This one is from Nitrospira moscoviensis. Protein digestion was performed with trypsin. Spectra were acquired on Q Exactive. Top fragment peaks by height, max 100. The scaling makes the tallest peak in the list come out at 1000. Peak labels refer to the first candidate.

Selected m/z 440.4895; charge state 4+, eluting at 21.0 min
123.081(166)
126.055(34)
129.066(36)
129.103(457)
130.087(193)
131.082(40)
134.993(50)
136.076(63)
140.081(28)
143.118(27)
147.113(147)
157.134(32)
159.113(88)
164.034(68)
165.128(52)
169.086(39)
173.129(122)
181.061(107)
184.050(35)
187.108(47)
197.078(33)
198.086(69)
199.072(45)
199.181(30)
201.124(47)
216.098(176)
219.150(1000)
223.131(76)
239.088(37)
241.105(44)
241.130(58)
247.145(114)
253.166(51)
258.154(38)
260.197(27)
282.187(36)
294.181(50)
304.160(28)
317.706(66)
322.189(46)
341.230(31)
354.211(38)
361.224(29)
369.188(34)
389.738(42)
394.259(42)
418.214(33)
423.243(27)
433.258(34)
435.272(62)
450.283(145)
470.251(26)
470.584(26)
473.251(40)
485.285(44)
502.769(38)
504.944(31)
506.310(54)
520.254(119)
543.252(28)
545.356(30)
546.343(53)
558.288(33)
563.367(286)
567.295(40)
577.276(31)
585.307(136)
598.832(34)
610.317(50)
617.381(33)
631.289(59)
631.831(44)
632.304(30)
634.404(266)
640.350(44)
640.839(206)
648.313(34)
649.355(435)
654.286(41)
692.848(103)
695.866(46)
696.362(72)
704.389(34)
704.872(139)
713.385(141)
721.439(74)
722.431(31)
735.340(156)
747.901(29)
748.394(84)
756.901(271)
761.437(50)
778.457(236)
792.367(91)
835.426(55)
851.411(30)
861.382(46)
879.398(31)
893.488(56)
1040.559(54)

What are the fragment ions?
y1 +K at 147.113, y2 +F at 294.181, y3 +R at 450.283, y4 +L at 563.367, y4^2 at 282.187, y5 +A at 634.404, y5^2 at 317.706, y6 +S at 721.439, y6^2 at 361.224, y7 +G at 778.457, y8 +D at 893.488, y9 +F at 1040.559, y10^2 +R at 598.832, y11^2 +T at 649.355, y12^2 +Q at 713.385, y13^2 +S at 756.901, b2 +FV at 247.145, y1-18 at 129.103, y1-17 at 130.087, y3-17 at 433.258, y4-18 at 545.356, y4-17 at 546.343, y5-17 at 617.381, y7-17 at 761.437, y11-18^2 at 640.350, y11-17^2 at 640.839, y12-17^2 at 704.872, y13-18^2 at 747.901, y13-17^2 at 748.394, a2 at 219.150, int(VS-28) at 159.113, int(VS) at 187.108, int(SQ-18) at 198.086, int(SQ) at 216.098, int(ALR) at 341.230, int(SQTR) at 473.251, int(TRFD) at 520.254

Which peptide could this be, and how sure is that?
FVSQTRFDGSALRFK
Est. probability: 0.99

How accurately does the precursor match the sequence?
Taking 440.4876 as the calculated m/z, the error equals +4.3 ppm.